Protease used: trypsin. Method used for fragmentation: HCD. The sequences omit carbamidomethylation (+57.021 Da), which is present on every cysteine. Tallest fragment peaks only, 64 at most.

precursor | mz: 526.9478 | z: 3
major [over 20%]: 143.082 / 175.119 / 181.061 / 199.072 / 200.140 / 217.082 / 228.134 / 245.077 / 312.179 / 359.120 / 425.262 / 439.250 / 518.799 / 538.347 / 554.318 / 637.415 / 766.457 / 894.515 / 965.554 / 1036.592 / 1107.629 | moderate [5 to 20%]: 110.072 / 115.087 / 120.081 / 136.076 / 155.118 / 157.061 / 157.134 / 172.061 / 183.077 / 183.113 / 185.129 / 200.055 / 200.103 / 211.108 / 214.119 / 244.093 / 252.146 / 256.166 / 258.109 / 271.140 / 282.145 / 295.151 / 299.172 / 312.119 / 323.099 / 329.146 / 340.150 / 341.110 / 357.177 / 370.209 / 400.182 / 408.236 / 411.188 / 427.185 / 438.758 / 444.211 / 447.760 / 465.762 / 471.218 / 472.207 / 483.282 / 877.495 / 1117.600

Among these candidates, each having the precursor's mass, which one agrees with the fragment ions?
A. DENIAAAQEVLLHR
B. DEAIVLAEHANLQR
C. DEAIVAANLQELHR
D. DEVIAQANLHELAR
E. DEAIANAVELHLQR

The answer is DENIAAAQEVLLHR, option A. Matched fragment ions of the b and y series: 17 for A, 2 for B, 4 for C, 2 for D and 6 for E.

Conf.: 0.99
What each peak is: 175.119 (y1), 312.179 (y2), 425.262 (y3), 538.347 (y4), 637.415 (y5), 766.457 (y6), 894.515 (y7), 447.760 (y7 2+), 965.554 (y8), 483.282 (y8 2+), 1036.592 (y9), 518.799 (y9 2+), 1107.629 (y10), 554.318 (y10 2+), 245.077 (b2), 359.120 (b3), 472.207 (b4), 295.151 (y2-NH3), 408.236 (y3-NH3), 877.495 (y7-NH3), 438.758 (y7-H2O 2+), 439.250 (y7-NH3 2+), 341.110 (b3-H2O), 217.082 (a2), 444.211 (a4), 115.087 (int AA-CO), 143.082 (int AA), 157.134 (int IA-CO), 185.129 (int IA), 200.103 (int AQ), 200.140 (int NI-CO), 214.119 (int AAA), 228.134 (int NI), 244.093 (int EN), 256.166 (int IAA), 258.109 (int QE), 271.140 (int AAQ), 299.172 (int NIA), 329.146 (int AQE), 357.177 (int ENI), 370.209 (int NIAA), 400.182 (int AAQE), 110.072 (Imm-H)